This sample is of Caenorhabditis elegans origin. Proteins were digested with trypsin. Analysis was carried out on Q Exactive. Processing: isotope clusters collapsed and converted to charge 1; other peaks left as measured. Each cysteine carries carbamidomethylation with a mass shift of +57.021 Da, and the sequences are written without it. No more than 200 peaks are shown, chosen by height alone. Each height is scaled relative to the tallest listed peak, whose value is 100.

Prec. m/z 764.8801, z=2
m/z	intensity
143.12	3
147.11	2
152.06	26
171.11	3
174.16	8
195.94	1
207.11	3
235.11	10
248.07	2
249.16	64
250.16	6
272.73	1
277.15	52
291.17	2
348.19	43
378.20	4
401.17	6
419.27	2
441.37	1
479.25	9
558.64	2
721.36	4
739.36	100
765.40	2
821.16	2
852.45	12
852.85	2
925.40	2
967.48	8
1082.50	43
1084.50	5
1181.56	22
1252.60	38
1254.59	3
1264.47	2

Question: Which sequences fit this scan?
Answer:
1) IYAVDDIPYTSSGK (99%)

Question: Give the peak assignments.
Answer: 143.12 int AV-CO; 147.11 y1; 171.11 int AV; 207.11 int YA-CO; 235.11 int YA; 249.16 a2; 250.16 a2 M+1; 277.15 b2; 291.17 y3; 348.19 b3; 378.20 y4; 401.17 int AVDD; 479.25 y5; 721.36 y7-H2O; 739.36 y7; 852.45 y8; 967.48 y9; 1082.50 y10; 1181.56 y11; 1252.60 y12